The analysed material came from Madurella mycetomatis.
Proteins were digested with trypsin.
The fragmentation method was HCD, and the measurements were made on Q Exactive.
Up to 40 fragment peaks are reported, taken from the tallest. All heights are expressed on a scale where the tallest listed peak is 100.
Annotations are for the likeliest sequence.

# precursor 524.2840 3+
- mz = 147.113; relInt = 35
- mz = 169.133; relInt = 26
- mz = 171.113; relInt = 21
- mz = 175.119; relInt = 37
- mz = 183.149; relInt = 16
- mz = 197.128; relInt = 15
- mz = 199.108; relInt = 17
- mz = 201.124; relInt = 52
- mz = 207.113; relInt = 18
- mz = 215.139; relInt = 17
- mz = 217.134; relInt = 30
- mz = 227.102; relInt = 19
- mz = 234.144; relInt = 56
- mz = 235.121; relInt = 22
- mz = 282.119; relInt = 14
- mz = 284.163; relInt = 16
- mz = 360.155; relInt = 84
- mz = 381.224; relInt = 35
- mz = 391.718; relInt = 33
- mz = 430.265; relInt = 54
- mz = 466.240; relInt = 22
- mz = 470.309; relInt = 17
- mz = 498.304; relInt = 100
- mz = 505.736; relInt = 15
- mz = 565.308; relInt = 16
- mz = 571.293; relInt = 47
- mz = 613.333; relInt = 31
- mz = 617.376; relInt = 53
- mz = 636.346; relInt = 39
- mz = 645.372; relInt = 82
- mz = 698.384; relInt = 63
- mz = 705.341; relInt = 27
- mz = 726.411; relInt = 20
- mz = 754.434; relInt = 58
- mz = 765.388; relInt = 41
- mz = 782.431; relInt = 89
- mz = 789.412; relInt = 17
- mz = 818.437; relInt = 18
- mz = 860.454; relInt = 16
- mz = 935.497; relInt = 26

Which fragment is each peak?
y1 +K (147.113) | y2 +S (234.144) | y4 +PV (430.265) | y7 +PFD (789.412) | b4 (498.304) | b5 +F (645.372) | b6 +H (782.431) | b6++ (391.718) | b9++ +PFD (571.293) | a4 (470.309) | a5 (617.376) | a6 (754.434) | PFD internal (360.155)

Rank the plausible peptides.
1. RVLEFHPFDPVSK [0.99]

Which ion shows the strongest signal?
At m/z 498.304: b4, corresponding to the first 4 residues (RVLE), charge 1+.

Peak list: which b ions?
b4, b5, b6 and b9.

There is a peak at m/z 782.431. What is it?
The peak at m/z 782.431 belongs to b6, i.e. the first 6 residues (RVLEFH), charge 1+.

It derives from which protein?
Plasma membrane ATPase (MMYC01_206915, A0A175VWV0), residues 444 to 456.